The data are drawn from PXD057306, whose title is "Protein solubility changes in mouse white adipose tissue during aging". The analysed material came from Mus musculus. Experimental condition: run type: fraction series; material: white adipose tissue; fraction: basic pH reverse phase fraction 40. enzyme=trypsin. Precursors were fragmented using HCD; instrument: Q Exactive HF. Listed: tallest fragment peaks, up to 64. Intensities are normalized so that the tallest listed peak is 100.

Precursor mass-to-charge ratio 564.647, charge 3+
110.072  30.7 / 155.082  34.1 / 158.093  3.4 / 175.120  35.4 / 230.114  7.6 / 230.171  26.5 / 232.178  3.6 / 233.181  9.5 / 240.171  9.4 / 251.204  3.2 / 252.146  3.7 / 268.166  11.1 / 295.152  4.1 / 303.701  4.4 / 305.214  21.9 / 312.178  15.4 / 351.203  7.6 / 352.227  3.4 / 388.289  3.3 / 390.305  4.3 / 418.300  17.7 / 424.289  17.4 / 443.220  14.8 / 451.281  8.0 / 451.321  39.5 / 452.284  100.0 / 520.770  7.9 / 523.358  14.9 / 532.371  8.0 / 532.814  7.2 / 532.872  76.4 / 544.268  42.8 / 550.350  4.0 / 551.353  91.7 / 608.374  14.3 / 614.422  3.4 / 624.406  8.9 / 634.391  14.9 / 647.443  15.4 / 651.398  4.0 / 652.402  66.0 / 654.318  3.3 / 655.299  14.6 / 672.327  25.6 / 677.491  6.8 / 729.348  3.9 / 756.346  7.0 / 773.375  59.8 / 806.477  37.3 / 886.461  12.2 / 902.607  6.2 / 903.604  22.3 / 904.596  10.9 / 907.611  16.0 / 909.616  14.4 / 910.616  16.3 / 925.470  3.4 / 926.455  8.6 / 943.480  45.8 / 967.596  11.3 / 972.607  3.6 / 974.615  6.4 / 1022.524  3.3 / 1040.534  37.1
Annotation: b1 = 452.284, b2 = 551.353, b3 = 652.402, y6 = 773.375, y8 = 943.480, y4 = 544.268, b5 = 806.477, y9 = 1040.534, y1 = 175.120, int PG = 155.082, immonium H = 110.072, y5 = 672.327, intact tag = 305.214, a1 = 424.289, y2 = 312.178, b3-H2O = 634.391, a2 = 523.358, y3 = 443.220, y5-NH3 = 655.299, y7 = 886.461, int PGL = 268.166, a3 = 624.406, y8-NH3 = 926.455, y9++ = 520.770, int TQ = 230.114, y6-NH3 = 756.346, y2-NH3 = 295.152, y1-NH3 = 158.093, y8-H2O = 925.470, y9-H2O = 1022.524, y5-H2O = 654.318
Best hit: [TMTpro]-FVTPGLTQTMHR
Confidence in the match: 99%
Modifications: a TMTpro tag on the N-terminus
Formula: C69[13C]7H123N19[15N]2O20S
Calculated mass: 1690.9150 Da
Intensity explained: 67%
Species: Mus musculus
Precursor neutral mass: 1690.919 Da
Residues whose order the peaks leave open: none